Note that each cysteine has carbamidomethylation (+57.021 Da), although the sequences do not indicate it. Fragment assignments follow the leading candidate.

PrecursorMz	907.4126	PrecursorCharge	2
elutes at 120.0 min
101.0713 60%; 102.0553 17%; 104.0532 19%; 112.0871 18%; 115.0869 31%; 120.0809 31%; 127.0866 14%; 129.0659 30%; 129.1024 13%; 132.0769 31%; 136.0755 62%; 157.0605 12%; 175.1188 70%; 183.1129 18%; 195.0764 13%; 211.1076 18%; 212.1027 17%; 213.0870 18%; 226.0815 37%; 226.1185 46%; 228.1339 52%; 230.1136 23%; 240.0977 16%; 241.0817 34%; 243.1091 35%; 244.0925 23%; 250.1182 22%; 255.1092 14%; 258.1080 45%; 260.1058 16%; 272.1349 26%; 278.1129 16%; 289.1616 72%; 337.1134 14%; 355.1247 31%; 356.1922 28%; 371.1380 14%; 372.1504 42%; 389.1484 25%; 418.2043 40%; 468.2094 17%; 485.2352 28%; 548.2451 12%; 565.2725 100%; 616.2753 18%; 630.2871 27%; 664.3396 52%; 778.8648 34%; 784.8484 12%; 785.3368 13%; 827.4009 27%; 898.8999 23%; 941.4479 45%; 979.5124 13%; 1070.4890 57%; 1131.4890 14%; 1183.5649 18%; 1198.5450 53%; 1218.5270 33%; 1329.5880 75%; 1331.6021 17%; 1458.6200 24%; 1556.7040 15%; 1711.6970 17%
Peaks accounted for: immonium Q = 101.0713 | immonium E = 102.0553 | immonium M = 104.0532 | immonium R-NH3 = 112.0871 | immonium F = 120.0809 | immonium Y = 136.0755 | y1 = 175.1188 | b2-NH3 = 211.1076 | EN-H2O internal = 226.0815 | b2 = 228.1339 | NQ internal = 243.1091 | EN internal = 244.0925 | NY-CO internal = 250.1182 | MQ internal = 260.1058 | y2-NH3 = 272.1349 | NY internal = 278.1129 | y2 = 289.1616 | b3 = 356.1922 | QEM-H2O internal = 371.1380 | NQE internal = 372.1504 | QEM internal = 389.1484 | y3 = 418.2043 | b4-NH3 = 468.2094 | b4 = 485.2352 | y4-NH3 = 548.2451 | y4 = 565.2725 | b5 = 616.2753 | y5 = 664.3396 | y12-H2O^2 = 784.8484 | y12-NH3^2 = 785.3368 | y6 = 827.4009 | precursor-NH3^2 = 898.8999 | y7 = 941.4479 | y8 = 1070.4890 | y9 = 1198.5450 | y10 = 1329.5880 | y11 = 1458.6200
Suggested sequence: INQEMQENYVFENR (prob. 0.99)
Mods: none
Cleavages seen: 12 of 13
Protein: Alpha-actinin, sarcomeric (Bma-atn-1, A0A4E9FQY1)
Taxon: Brugia malayi
Neutral mass: 1812.811 Da
Order not shown by the fragments: I1-N2
Further peaks fit a co-eluting peptide: EQPQLSGSELDEYYR (2+, m/z 907.42): b2 = 258.1080 | y4 = 630.2871 | y9 = 1131.4890 | y10 = 1218.5270 | y11 = 1331.6021

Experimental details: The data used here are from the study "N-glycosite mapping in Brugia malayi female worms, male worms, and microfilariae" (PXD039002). The specimen is from Brugia malayi. Experimental condition: material: whole worms; time: adult male; treatment: PNGase F deglycosylation in 18O water; extract: total tryptic peptides (no enrichment). Digestion protease: trypsin. For these measurements the instrument was Q Exactive.